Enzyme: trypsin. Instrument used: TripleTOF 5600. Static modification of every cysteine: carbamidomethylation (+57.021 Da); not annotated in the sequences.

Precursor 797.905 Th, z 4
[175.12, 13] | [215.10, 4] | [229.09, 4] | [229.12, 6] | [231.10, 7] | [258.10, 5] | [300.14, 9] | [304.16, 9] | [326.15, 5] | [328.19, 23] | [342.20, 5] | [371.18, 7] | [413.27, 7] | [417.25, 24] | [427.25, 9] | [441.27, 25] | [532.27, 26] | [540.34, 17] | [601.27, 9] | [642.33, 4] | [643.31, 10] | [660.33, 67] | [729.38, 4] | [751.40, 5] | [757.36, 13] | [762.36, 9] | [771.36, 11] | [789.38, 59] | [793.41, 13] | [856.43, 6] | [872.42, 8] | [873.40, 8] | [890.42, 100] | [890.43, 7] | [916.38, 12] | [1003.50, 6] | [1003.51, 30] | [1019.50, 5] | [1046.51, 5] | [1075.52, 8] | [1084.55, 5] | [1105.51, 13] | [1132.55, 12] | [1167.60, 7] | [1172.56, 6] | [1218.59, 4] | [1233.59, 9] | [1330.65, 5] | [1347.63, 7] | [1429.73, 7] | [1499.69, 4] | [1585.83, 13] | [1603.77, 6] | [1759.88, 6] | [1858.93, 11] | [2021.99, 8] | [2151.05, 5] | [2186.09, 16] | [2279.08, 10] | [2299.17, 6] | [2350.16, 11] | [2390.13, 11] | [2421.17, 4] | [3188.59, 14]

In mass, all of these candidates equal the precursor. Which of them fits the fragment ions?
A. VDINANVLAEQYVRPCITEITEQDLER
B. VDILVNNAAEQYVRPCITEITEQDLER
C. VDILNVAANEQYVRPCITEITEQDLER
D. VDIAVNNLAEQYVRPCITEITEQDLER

VDILVNNAAEQYVRPCITEITEQDLER, listed as B. Matched b and y ion counts: 26 for A, 29 for B, 26 for C and 26 for D.

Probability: 99%
Peak annotations: [(660.33, "y5"), (789.38, "y6"), (1003.51, "y8"), (532.27, "y4"), (441.27, "b4"), (417.25, "y3"), (328.19, "b3"), (540.34, "b5"), (2186.09, "b19"), (3188.59, "parent"), (1585.83, "b14"), (793.41, "b14^2"), (175.12, "y1"), (1132.55, "y9"), (1858.93, "y15"), (2350.16, "y19"), (771.36, "y6-H2O"), (643.31, "y5-NH3"), (2279.08, "y18"), (1233.59, "y10"), (601.27, "int PCITE"), (304.16, "y2"), (2021.99, "y16"), (1075.52, "y17^2"), (872.42, "y7-H2O"), (873.40, "y7-NH3"), (371.18, "int PCI"), (1429.73, "b13"), (1167.60, "b11"), (413.27, "a4"), (890.43, "y7"), (229.12, "int DI"), (1759.88, "y14"), (2299.17, "b20"), (1603.77, "y13"), (1330.65, "b12"), (1084.55, "b19-H2O^2"), (342.20, "int DIL"), (751.40, "b7-NH3"), (642.33, "y5-H2O"), (2421.17, "y20"), (215.10, "b2"), (229.09, "int NN")]